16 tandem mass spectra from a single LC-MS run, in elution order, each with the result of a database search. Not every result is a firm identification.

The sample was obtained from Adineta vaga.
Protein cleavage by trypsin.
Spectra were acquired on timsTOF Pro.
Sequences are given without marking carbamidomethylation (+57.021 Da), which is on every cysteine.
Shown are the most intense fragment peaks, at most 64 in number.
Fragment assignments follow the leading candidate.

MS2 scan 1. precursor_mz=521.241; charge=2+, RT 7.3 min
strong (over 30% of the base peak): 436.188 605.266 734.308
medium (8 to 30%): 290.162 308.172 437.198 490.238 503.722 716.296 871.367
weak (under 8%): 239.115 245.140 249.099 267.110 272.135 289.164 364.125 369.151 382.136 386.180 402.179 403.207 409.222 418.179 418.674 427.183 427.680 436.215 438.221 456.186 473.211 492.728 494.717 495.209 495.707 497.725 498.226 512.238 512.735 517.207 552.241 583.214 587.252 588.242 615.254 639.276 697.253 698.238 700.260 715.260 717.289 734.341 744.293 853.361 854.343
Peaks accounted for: -
Peptide: unassigned

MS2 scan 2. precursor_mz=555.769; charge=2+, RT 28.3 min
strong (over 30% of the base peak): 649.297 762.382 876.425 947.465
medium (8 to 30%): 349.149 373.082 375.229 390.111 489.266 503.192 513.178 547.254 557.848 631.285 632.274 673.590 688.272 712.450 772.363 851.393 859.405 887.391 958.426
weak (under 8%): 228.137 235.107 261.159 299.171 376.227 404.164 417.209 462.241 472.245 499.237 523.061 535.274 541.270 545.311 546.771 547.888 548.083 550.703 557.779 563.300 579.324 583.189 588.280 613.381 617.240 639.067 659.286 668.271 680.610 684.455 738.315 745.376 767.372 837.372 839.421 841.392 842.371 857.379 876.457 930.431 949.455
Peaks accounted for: 375.229 -> y3 | 489.266 -> y4 | 649.297 -> y5 | 762.382 -> y6 | 876.425 -> y7 | 947.465 -> y8 | 235.107 -> b2 | 349.149 -> b3 | 462.241 -> b4 | 472.245 -> y4-NH3 | 631.285 -> y5-H2O | 632.274 -> y5-NH3 | 859.405 -> y7-NH3 | 930.431 -> y8-NH3 | 546.771 -> prec-H2O++ | 547.254 -> prec-NH3++ | 228.137 -> NI internal | 299.171 -> ANI internal | 390.111 -> CND internal | 503.192 -> ICND internal
Peptide: YANICNDLK
Est. probability: 0.95
Modified residues: only the fixed ones | Explained intensity: 61%

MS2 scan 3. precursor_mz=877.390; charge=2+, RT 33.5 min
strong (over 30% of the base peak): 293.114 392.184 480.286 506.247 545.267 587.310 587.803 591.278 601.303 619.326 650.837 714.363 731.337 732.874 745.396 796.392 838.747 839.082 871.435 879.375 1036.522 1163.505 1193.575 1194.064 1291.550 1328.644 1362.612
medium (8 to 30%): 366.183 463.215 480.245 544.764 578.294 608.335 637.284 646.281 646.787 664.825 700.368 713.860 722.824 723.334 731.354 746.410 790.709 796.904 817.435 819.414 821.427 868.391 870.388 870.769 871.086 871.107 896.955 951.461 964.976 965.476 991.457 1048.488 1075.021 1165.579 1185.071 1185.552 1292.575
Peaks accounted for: -
Peptide: none found

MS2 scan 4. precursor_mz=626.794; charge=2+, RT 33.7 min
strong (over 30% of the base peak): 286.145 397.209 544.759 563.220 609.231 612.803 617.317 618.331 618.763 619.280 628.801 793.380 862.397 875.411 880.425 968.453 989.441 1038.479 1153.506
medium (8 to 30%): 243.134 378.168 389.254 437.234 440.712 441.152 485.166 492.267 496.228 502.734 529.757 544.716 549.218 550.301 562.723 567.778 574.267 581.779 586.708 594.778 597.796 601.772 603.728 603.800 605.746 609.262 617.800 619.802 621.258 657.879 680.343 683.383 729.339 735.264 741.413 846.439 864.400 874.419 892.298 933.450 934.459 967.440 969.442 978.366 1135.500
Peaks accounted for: 550.301 -> y4 | 793.380 -> y6 | 880.425 -> y7 | 440.712 -> y7++ | 967.440 -> y8 | 1038.479 -> y9 | 1153.506 -> y10 | 286.145 -> b3 | 862.397 -> y7-H2O | 1135.500 -> y10-H2O | 617.800 -> prec-H2O++
Peptide: VDASSNEDFIR
Est. probability: 0.85
Modified residues: none | Explained intensity: 26%

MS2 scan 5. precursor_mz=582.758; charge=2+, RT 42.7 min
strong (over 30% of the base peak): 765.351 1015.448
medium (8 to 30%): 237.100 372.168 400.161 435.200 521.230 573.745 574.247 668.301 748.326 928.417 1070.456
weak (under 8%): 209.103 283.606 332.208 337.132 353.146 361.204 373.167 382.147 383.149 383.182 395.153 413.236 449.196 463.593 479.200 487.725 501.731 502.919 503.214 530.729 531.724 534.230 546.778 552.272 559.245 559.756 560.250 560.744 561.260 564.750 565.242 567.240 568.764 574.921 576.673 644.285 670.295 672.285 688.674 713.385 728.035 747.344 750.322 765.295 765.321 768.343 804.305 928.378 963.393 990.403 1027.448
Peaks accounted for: -
Peptide: no peptide assigned

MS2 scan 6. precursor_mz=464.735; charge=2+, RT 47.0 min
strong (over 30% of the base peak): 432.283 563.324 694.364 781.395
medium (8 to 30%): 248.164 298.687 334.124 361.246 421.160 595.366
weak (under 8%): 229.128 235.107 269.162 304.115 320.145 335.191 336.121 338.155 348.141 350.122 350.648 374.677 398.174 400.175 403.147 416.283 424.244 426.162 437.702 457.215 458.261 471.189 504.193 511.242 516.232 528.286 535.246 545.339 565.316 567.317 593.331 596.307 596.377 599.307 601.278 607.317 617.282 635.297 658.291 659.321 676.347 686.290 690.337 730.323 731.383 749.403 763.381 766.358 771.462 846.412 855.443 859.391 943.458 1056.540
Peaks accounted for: 248.164 -> y2 | 361.246 -> y3 | 432.283 -> y4 | 563.324 -> y5 | 694.364 -> y6 | 781.395 -> y7 | 235.107 -> b2 | 763.381 -> y7-H2O | 348.141 -> b3-H2O | 338.155 -> a3 | 334.124 -> MMA internal | 350.122 -> SMM internal | 421.160 -> SMMA internal
Peptide: FSMMALTK
Est. probability: 0.98
Modified residues: none | Explained intensity: 57%

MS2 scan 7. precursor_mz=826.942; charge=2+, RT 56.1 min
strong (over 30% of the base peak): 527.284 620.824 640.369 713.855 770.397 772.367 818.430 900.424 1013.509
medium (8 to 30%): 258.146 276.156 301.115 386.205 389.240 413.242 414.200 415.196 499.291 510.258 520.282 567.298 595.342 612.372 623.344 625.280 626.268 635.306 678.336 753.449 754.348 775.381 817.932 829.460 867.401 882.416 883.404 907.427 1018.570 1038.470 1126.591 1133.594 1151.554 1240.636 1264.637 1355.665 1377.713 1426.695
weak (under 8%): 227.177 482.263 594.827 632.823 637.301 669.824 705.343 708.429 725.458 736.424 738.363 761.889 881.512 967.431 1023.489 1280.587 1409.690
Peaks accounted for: -
Peptide: not identified

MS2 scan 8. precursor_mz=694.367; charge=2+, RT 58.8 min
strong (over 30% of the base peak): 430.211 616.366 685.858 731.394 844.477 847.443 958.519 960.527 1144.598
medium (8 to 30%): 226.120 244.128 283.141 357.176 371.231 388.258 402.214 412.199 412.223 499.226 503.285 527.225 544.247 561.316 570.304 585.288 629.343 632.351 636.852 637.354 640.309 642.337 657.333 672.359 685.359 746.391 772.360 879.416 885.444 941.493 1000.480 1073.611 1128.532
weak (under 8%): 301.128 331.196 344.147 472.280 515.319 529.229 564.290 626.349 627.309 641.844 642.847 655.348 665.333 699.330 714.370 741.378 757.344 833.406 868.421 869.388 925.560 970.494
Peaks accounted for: -
Peptide: unidentified

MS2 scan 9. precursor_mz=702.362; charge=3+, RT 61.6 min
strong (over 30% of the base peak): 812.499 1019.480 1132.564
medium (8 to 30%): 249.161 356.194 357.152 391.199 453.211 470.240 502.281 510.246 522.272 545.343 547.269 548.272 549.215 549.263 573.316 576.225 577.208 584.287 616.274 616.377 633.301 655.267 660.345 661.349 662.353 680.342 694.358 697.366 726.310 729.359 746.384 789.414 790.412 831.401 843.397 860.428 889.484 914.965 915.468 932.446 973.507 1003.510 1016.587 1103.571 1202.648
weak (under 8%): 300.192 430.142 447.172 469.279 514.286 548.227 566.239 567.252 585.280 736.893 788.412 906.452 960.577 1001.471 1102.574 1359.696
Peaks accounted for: -
Peptide: no peptide assigned

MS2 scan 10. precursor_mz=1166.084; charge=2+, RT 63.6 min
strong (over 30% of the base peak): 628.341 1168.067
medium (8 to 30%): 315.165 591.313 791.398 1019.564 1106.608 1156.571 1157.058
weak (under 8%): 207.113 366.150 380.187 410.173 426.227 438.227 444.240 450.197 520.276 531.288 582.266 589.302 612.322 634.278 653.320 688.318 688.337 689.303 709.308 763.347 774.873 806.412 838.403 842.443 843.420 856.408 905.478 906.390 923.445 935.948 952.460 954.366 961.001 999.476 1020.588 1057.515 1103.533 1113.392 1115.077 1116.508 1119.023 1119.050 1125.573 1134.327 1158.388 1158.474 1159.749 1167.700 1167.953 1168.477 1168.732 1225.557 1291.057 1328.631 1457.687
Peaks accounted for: -
Peptide: not identified
Several fragments fit a peptide of similar m/z: KDLYANTVLSGGTSMYPGIADR, charge 2, m/z 1165.08; its peaks: 520.276 -> b4 | 531.288 -> y5 | 591.313 -> b5 | 628.341 -> y6 | 905.478 -> b8

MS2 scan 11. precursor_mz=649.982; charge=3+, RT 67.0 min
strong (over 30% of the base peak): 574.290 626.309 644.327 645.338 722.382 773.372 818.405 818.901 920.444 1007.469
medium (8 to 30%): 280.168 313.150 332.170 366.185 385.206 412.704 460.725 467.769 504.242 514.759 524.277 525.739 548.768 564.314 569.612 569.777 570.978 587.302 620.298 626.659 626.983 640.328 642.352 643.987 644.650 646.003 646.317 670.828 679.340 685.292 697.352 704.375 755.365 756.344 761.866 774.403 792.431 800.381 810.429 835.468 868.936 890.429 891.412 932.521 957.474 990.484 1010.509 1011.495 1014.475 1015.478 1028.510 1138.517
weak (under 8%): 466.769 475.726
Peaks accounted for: -
Peptide: unknown

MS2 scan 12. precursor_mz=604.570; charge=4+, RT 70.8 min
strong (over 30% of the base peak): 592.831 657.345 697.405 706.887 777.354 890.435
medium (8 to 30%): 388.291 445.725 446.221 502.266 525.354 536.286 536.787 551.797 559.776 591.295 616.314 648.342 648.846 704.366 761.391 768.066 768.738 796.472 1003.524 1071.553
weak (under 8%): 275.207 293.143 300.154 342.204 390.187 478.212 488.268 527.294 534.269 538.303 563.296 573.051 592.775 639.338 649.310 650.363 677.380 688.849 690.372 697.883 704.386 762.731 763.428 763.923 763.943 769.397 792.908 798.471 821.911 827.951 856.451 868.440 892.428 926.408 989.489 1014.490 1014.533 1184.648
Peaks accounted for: -
Peptide: not identified

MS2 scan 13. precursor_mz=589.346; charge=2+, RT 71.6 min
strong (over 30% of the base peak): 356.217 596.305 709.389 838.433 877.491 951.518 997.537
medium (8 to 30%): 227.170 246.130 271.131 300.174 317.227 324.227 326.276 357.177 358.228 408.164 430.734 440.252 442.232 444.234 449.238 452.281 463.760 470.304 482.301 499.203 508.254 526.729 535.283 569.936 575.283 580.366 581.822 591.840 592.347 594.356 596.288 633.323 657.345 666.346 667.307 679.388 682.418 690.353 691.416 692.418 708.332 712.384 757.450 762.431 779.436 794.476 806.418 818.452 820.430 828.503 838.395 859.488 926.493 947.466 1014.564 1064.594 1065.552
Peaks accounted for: 449.238 -> y4 | 596.305 -> y5 | 709.389 -> y6 | 838.433 -> y7 | 951.518 -> y8 | 1064.594 -> y9 | 820.430 -> y7-H2O | 356.217 -> LIE internal
Peptide: LLIEIFSNTK
Est. probability: 0.98
Modified residues: none | Explained intensity: 33%

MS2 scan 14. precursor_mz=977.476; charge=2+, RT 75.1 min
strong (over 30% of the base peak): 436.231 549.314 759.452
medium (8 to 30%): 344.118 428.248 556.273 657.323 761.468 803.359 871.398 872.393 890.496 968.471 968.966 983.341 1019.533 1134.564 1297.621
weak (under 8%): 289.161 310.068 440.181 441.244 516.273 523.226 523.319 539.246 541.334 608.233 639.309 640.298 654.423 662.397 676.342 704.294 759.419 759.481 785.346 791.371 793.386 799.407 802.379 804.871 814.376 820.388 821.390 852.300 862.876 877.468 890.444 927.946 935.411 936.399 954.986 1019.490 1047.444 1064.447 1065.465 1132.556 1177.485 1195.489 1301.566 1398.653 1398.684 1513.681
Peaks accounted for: -
Peptide: unassigned

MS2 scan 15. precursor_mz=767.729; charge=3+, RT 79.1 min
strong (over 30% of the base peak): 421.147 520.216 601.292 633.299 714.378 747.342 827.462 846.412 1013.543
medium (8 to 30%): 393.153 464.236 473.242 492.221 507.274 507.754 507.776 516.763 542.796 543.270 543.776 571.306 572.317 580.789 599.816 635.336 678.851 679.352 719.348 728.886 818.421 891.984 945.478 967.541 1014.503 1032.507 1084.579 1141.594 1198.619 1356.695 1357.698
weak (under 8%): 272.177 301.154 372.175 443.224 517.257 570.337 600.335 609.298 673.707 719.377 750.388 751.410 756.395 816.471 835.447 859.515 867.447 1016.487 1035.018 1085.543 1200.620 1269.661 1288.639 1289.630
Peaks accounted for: -
Peptide: no reliable match

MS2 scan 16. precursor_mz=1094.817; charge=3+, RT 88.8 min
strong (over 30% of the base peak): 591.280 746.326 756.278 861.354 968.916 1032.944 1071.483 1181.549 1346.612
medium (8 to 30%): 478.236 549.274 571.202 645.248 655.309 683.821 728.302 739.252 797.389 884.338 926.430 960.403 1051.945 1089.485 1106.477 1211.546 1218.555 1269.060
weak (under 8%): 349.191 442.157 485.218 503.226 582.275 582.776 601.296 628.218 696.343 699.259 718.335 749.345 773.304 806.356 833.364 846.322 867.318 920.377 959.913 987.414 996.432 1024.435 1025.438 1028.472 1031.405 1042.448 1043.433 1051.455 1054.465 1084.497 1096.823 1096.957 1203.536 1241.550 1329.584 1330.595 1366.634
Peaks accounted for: -
Peptide: none found